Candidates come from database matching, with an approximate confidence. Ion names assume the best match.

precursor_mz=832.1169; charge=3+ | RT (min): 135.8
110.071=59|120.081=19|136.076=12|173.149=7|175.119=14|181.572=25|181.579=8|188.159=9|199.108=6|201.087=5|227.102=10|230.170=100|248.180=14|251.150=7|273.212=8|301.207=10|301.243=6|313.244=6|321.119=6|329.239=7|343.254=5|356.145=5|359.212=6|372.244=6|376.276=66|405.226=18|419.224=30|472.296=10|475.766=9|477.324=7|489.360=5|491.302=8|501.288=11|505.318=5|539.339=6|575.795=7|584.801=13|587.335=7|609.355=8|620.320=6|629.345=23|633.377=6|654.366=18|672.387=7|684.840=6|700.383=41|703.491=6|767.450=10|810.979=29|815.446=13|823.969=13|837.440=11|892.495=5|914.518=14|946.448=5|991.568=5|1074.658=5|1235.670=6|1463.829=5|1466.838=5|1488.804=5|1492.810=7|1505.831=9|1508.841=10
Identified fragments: 376.276 (y1) | 491.302 (y2) | 654.366 (y3) | 767.450 (y4) | 914.518 (y5) | 301.207 (b1) | 372.244 (b2) | 501.288 (b3) | 629.345 (b4) | 700.383 (b5) | 837.440 (b6) | 419.224 (b6 2+) | 475.766 (b7 2+) | 584.801 (b8 2+) | 620.320 (b9 2+) | 684.840 (b10 2+) | 575.795 (b8-H2O 2+) | 273.212 (a1) | 672.387 (a5) | 201.087 (int AE) | 251.150 (int HL) | 110.071 (H immonium) | 120.081 (F immonium) | 136.076 (Y immonium) | 230.170 (tag ion)
First choice: [+229.1629]-AAEQAHLW[+31.9898]AELVFLYDK[+229.1629] - fairly confident
PTMs: a TMT 6/10/11-plex tag on the N-terminus, dioxidation on W8 and a TMT 6/10/11-plex tag on K17 | Chemical formula: C111[13C]8H178N24[15N]2O32 | Monoisotopic mass: 2493.3310 Da | Precursor error: -0.8 ppm | Cleavages seen: 15 of 16 | Precursor neutral mass: 2493.329 Da

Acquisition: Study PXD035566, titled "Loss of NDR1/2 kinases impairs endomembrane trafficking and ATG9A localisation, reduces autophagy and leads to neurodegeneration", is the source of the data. Source species: Mus musculus. Conditions of this sample: strain: C57BL/6J background; material: hippocampus; time: postnatal day 20; extract: total proteome (phospho-enrichment flow-through), high-pH reversed-phase fraction; tmt mix: 5 control and 5 Ndr1/2 double knockout hippocampi; fraction: high-pH fraction 4. For digestion, trypsin was used. Fragmentation was carried out by HCD, with Orbitrap Eclipse as the instrument.